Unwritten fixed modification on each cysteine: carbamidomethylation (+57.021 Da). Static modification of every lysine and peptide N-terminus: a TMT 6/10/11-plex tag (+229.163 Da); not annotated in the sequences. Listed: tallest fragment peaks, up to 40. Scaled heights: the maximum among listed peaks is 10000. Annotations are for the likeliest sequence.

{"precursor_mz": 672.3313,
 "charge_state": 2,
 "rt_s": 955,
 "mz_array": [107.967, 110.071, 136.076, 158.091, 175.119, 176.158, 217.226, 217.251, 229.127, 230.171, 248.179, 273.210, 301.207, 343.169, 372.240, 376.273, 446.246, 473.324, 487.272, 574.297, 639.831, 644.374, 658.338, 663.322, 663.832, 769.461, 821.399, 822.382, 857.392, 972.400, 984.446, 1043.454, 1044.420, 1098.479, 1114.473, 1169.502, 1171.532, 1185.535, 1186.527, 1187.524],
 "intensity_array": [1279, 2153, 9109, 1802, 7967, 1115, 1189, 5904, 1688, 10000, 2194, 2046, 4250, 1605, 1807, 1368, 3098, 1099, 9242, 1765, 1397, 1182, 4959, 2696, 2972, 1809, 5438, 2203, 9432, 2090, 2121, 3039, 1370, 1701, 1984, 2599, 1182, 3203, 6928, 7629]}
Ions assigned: 136.076 imm. Y, 158.091 y1-NH3, 175.119 y1, 229.127 y2-NH3, 230.171 tag ion, 273.210 a1, 301.207 b1, 343.169 y3-NH3, 372.240 b2, 487.272 b3, 658.338 b5, 663.322 precursor-H2O++, 821.399 b6, 857.392 y7, 1043.454 y9
Possible peptides:
- AADGNYYNAR: 99%
Chemical formula: C55[13C]4H87N16[15N]O19
Mass error: +0.9 ppm
Intensity explained: 55%
Bonds covered: 6 of 9
Order taken from the database: G4-N5, Y7-A9

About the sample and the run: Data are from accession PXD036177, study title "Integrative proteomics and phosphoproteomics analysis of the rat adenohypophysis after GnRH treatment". In terms of species, the sample is from Rattus norvegicus. Sample conditions: material: adenohypophysis; multiplexed conditions: negative control and GnRH (gonadorelin) treated. Digestion protease: trypsin. Mass spectrometer Q Exactive HF, fragmentation HCD.